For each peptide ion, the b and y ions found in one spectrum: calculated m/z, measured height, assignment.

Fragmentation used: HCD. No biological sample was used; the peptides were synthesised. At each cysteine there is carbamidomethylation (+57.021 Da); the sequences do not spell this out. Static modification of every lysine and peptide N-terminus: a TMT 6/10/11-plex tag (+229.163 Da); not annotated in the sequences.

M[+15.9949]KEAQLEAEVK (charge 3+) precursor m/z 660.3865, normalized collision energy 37
376.276 999 y1
377.206 37 b1
432.257 112 b3++
467.775 112 b4++
475.344 812 y2
531.805 262 b5++
588.347 75 b6++
604.387 487 y3
652.868 125 b7++
675.424 887 y4
688.386 37 b8++
804.466 599 y5
917.551 287 y6
1045.609 87 y7
1116.646 100 y8
1603.877 125 b10

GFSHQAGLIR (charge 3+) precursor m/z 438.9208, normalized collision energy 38
175.119 459 y1
287.192 175 b1
288.203 135 y2
329.679 122 b4++
393.708 149 b5++
401.287 40 y3
429.227 40 b6++
434.260 459 b2
457.738 81 b7++
458.309 351 y4
521.292 999 b3
529.346 648 y5
657.404 351 y6
658.351 189 b4
794.463 27 y7

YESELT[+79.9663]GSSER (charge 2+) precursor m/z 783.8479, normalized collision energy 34
175.119 999 y1
304.162 130 y2
391.194 130 y3
393.234 579 b1
478.226 100 y4
522.276 569 b2
535.247 919 y5
609.308 240 b3
738.351 849 b4
851.435 280 b5

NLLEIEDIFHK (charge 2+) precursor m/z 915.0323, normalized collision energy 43
344.213 999 b1
376.276 629 y1
457.297 649 b2
513.335 480 y2
570.381 420 b3
660.403 240 y3
699.424 619 b4
773.487 150 y4
812.508 140 b5
888.514 70 y5
941.551 100 b6
1017.557 50 y6
1056.578 460 b7
1130.641 40 y7
1169.661 70 b8
1259.683 20 y8
1316.730 30 b9
1485.851 10 y10

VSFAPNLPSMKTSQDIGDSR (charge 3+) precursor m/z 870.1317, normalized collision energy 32
262.151 999 y2
329.239 250 b1
416.271 83 b2
547.283 416 y5
563.339 166 b3
634.376 333 b4
825.920 83 y13++
845.472 166 b6
958.556 83 b7
988.009 83 y16++
1031.556 83 b15++